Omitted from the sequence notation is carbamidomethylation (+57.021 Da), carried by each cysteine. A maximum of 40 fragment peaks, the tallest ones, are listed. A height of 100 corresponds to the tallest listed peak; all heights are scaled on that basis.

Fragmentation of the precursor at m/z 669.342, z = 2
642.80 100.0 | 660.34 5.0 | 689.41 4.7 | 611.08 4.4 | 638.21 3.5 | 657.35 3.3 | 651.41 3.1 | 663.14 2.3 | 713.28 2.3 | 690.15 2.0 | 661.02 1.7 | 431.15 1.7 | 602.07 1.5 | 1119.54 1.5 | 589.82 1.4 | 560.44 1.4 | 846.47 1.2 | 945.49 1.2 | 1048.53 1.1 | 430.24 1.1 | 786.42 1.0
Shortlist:
1) KYTPEQVAMATV [90%]
PTMs: none; Formula: C59H96N14O19S; Theoretical neutral mass: 1336.6697 Da; Bonds covered: 4 of 11; From protein: Fructose-bisphosphate aldolase B (ALDOB, P05062); Protein positions: 243-254; Species: Homo sapiens; Neutral mass: 1336.669 Da; Peptide ends: one end was not made by the enzyme; Stretches of unproven order: K1-V7, A8-M9
Marked peaks:
642.80 100.0 <unknown> | 660.34 5.0 <p-H2O²⁺> | 689.41 4.7 <unknown> | 611.08 4.4 <b11²⁺> | 638.21 3.5 <unknown> | 657.35 3.3 <unknown> | 651.41 3.1 <unknown> | 663.14 2.3 <unknown> | 713.28 2.3 <unknown> | 690.15 2.0 <unknown> | 661.02 1.7 <unknown> | 431.15 1.7 <unknown> | 602.07 1.5 <unknown> | 1119.54 1.5 <b10> | 589.82 1.4 <unknown> | 560.44 1.4 <unknown> | 846.47 1.2 <b7> | 945.49 1.2 <unknown> | 1048.53 1.1 <b9> | 430.24 1.1 <unknown> | 786.42 1.0 <unknown>

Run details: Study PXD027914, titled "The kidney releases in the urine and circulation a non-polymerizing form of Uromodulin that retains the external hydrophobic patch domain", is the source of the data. The sample originates from Homo sapiens. The sample: method: Orbitrap Fusion Lumos, trypsin digest, CID. Protein cleavage by trypsin. Fragmented using CID. Fragment m/z values are accurate only to about 0.5.